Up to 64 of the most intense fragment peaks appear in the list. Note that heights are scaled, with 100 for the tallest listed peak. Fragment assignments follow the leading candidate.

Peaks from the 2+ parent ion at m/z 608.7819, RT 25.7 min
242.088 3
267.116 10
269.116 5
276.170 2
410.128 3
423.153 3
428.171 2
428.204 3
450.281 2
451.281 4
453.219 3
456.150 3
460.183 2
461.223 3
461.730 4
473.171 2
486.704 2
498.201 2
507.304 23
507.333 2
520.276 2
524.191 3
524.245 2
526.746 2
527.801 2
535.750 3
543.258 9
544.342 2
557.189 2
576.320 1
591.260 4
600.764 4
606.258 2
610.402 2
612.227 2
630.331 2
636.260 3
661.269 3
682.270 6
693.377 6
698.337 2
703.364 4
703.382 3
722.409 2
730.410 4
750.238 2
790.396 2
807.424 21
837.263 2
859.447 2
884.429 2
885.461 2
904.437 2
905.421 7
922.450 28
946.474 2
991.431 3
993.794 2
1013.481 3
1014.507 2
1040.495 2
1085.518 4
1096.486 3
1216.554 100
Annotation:
precursor 1216.554
y7 922.450
y4 507.304
y6 807.424
a2 267.116
y8^2+ 543.258
y7-NH3 905.421
y5 693.377
y7^2+ 461.730
y8 1085.518
y7-NH3^2+ 453.219
b4 524.191
y7-H2O 904.437
y3 450.281
y6-NH3 790.396
Call: MYDNWGFKR (confidence 0.99)
Monoisotopic mass: 1215.5495 Da | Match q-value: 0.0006 | Protein: Bacterioferritin (CCNA_03371, A0A0H3CC54) | Neutral mass: 1215.549 Da | Stretches of unproven order: F7-R9

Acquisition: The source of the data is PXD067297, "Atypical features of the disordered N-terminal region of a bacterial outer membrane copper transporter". Sample from Caulobacter vibrioides NA1000. Peptides were generated by digestion with trypsin. Instrument | timsTOF Pro.